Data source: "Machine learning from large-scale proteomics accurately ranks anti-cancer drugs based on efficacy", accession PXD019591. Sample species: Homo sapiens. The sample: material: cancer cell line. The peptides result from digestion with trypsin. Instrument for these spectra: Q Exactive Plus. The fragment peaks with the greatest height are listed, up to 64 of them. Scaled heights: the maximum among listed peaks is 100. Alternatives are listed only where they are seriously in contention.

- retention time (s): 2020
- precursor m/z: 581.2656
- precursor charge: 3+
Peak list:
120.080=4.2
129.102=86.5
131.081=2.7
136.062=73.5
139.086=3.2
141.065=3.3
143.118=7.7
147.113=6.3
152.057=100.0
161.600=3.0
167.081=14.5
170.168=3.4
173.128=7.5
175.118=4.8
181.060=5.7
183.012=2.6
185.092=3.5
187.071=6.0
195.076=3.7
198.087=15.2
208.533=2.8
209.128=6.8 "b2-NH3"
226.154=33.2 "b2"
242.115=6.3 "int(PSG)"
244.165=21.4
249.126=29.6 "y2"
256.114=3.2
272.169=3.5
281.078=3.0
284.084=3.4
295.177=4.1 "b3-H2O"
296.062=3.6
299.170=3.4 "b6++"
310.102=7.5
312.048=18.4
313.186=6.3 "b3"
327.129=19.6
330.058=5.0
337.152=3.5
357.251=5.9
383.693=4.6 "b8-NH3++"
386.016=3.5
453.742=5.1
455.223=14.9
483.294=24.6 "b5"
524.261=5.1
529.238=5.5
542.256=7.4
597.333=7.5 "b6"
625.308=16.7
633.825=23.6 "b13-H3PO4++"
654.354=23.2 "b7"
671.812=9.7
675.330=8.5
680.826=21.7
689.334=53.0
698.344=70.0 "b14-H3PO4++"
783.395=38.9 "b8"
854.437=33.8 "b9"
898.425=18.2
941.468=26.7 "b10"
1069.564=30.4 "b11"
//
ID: KPSGLNGEASKS[+79.9663]QEMV (90%); KPSGLNGEAS[+79.9663]KSQEMV (10%)
Too few site-determining ions to place the modification firmly.
Mods: phosphorylation on S12
Elemental formula: C68H117N20O29PS
Error: -0.2 ppm
Source protein: CD44 antigen (CD44, P16070)
Position in protein: 695-710
Organism: Homo sapiens
Neutral mass: 1740.775 Da
Peptide ends: one end was not made by the enzyme